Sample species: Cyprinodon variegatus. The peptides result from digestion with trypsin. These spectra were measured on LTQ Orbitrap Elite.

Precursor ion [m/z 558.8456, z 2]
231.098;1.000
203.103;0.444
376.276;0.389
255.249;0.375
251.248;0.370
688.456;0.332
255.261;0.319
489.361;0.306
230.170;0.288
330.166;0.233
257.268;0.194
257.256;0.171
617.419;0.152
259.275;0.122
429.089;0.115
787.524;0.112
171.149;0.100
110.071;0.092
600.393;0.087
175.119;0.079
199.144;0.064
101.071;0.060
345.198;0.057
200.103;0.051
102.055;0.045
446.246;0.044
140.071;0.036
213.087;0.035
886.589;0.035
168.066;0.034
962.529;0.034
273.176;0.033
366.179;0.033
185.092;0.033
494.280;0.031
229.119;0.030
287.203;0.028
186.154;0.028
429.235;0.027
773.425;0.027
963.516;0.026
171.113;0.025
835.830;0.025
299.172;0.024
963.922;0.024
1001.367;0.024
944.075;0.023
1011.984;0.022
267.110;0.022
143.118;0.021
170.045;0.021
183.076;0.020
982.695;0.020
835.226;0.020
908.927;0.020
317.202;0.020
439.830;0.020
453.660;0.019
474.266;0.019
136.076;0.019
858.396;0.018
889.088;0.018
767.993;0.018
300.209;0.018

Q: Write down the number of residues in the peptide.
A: 8 residues.

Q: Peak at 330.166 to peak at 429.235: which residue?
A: Gap: 99.069 | Match: valine (V) | Residue mass: 99.068

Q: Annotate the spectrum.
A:
376.276 → y1
489.361 → y2
617.419 → y3
688.456 → y4
787.524 → y5
886.589 → y6
231.098 → b2
330.166 → b3
429.235 → b4
600.393 → y3-NH3
213.087 → b2-H2O
203.103 → a2
143.118 → VA-CO internal
171.113 → VA internal
171.149 → VV-CO internal
199.144 → VV internal
200.103 → AQ internal
229.119 → EV internal
299.172 → VAQ internal
101.071 → immonium Q
102.055 → immonium E
230.170 → tag ion

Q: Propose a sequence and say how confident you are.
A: {"TEVVAQLK(tmt)": "confident"}

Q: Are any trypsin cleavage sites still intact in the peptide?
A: None were missed.